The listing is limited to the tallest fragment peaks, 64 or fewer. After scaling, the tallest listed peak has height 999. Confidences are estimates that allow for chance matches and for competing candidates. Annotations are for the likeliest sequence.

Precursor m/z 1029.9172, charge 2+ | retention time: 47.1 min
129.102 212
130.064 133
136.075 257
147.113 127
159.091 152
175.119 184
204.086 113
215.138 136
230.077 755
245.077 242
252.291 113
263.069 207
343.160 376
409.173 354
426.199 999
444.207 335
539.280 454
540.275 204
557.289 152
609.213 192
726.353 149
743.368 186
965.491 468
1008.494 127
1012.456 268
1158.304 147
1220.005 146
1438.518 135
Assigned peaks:
ion	m/z
y5	609.213
b2 +DN	230.077
b3 +L	343.160
b4 +T	444.207
b5 +L	557.289
b6 +W	743.368
b4-H2O	426.199
b5-H2O	539.280
int LT	215.138
int DE	245.077
int DM[Oxidation]	263.069
imm. W	159.091
Rank 1: DNLTLWTSDM[Oxidation]QEQM[Oxidation]DEA
Confidence in the match: 0.90
Calculated monoisotopic mass: 2057.8194 Da; Mass error: +0.2 ppm; Intensity explained: 57%; Observed mass: 2057.820 Da

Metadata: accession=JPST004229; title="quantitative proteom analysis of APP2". The sample was taken from Arabidopsis thaliana. Digestion: trypsin. Which instrument and fragmentation? Orbitrap Exploris 480 and HCD.